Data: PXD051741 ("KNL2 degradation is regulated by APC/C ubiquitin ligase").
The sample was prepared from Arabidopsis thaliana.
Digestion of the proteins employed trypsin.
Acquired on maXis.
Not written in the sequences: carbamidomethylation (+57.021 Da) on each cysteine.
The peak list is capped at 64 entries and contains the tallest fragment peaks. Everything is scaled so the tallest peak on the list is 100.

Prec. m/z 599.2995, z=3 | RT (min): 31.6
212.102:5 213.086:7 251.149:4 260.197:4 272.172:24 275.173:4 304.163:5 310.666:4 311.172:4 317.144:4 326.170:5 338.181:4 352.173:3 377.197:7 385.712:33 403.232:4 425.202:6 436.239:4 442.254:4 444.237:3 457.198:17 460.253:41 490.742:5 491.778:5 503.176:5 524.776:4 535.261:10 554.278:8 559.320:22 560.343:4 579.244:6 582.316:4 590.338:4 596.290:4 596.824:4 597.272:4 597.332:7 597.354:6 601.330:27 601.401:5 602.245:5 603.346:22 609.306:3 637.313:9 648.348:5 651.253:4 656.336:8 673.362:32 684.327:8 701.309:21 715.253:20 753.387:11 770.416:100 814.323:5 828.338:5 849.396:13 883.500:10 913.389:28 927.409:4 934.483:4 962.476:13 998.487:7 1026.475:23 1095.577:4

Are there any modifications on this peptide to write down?
Yes. To report: oxidation on M5 and oxidation on M6.

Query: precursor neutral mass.
Result 1794.877 Da; calc: (m/z − 1.00728) × 3.

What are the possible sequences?
VVAHM[Oxidation]M[Oxidation]PDLPNVGVER
P(correct): 0.99

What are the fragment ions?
[(304.163, "y2"), (403.232, "y3"), (460.253, "y4"), (559.320, "y5"), (673.362, "y6"), (770.416, "y7"), (385.712, "y7++"), (883.500, "y8"), (442.254, "y8++"), (1095.577, "y10"), (554.278, "b5"), (701.309, "b6"), (913.389, "b8"), (457.198, "b8++"), (1026.475, "b9"), (656.336, "y6-NH3"), (753.387, "y7-NH3"), (377.197, "y7-NH3++"), (637.313, "b6-CH4SO"), (849.396, "b8-CH4SO"), (962.476, "b9-CH4SO"), (212.102, "internal PN"), (213.086, "internal PD"), (311.172, "internal PNV"), (326.170, "internal PDL"), (503.176, "internal AHM[Oxidation]M[Oxidation]")]